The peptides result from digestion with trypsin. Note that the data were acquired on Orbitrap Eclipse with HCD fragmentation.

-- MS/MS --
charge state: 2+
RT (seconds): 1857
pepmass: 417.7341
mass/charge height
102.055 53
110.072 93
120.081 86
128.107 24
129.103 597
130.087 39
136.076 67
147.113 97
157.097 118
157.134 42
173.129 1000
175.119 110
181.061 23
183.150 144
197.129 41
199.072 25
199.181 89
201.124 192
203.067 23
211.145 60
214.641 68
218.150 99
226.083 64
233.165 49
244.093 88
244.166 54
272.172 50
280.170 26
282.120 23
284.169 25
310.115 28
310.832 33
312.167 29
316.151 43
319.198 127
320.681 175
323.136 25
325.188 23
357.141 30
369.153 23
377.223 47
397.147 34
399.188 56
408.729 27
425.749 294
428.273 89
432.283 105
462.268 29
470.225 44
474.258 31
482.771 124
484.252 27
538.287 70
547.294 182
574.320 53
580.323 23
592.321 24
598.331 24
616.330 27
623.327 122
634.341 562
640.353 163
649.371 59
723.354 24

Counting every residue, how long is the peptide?
Residues: 8.

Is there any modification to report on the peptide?
No modification to report.

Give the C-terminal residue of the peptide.
K (lysine).

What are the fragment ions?
147.11 is y1; 218.15 is y2; 319.20 is y3; 432.28 is y4; 634.34 is y6; 201.12 is b2; 129.10 is y1-H2O; 130.09 is y1-NH3; 616.33 is y6-H2O; 173.13 is a2; 408.73 is p-H2O^2; 316.15 is int. LSD

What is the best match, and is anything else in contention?
SLSDITAK, 0.99

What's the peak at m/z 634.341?
m/z 634.341 is identified as y6, representing the last 6 residues (SDITAK), charge 1+.

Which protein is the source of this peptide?
ATP synthase peripheral stalk subunit OSCP, mitochondrial (Atp5po, A0A9J7FYF9), residues 134 to 141 (shared; other genes: 2).

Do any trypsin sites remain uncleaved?
Zero.